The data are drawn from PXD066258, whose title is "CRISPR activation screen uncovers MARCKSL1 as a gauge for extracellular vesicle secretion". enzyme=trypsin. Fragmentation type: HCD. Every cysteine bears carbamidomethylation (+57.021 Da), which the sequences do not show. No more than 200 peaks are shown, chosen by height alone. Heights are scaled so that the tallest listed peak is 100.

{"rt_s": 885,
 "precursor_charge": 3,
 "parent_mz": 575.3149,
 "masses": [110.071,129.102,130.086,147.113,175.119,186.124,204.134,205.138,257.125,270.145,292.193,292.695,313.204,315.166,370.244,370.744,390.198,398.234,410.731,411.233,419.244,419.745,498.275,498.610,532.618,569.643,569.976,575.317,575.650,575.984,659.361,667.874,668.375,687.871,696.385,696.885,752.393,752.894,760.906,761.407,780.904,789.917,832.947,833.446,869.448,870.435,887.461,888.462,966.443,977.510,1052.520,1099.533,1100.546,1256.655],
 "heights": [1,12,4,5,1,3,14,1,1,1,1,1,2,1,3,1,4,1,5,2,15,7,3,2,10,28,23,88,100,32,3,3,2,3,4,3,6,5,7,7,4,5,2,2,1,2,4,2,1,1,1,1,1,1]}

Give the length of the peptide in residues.
15 residues in total.

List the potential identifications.
RVGRRPDQQLQGEGK
Confidence in the match: 99%

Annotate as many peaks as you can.
575.65 (precursor^3 iso1) | 575.32 (precursor^3) | 575.98 (precursor^3 iso2) | 569.64 (precursor-NH3^3) | 569.98 (precursor-NH3^3 iso1) | 419.24 (b(7)^2) | 204.13 (y(2)) | 129.10 (y(1)-H2O) | 761.41 (b(13)^2 iso1) | 419.75 (b(7)^2 iso1) | 760.91 (b(13)^2) | 752.39 (b(13)-NH3^2) | 147.11 (y(1)) | 752.89 (b(13)-NH3^2 iso1) | 410.73 (b(7)-NH3^2) | 130.09 (y(1)-NH3) | 696.39 (b(12)^2) | 887.46 (y(8)) | 390.20 (y(4)) | 780.90 (b(14)-NH3^2) | 667.87 (b(11)^2) | 186.12 (y(2)-H2O) | 687.87 (b(12)-NH3^2) | 659.36 (b(11)-NH3^2) | 696.89 (b(12)^2 iso1) | 411.23 (b(7)-NH3^2 iso1) | 668.38 (b(11)^2 iso1) | 870.44 (y(8)-NH3) | 888.46 (y(8) iso1) | 315.17 (y(3)-H2O) | 869.45 (y(8)-H2O) | 205.14 (y(2) iso1) | 1099.53 (y(10)) | 257.13 (internal QQ) | 1100.55 (y(10) iso1)

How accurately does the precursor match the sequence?
Calc. m/z 575.3152, error -0.5 ppm.